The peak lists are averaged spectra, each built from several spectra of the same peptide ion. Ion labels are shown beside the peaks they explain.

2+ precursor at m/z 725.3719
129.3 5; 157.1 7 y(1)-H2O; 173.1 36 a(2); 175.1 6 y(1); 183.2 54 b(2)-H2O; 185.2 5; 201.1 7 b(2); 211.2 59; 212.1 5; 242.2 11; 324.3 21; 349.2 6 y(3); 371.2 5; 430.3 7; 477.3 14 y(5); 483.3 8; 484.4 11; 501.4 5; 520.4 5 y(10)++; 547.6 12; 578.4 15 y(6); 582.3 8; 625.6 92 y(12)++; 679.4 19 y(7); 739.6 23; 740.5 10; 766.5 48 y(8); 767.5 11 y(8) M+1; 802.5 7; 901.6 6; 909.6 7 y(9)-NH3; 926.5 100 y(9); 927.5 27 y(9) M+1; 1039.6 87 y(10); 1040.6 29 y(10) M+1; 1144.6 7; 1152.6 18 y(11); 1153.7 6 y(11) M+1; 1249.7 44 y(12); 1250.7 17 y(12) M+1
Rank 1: TVPLLC(cam)STTGASSR
Posterior probability: 0.99
Mods: carbamidomethylation on C6 | Calculated monoisotopic mass: 1448.7293 Da | Explained intensity: 75% | Bond coverage: 10 of 13 | Order not fixed by the main ion series: T1-V2, G10-A11

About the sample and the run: Species sampled: Zea mays. Fragmented by HCD. Fragments were measured at unit resolution, so match them within 0.5 m/z.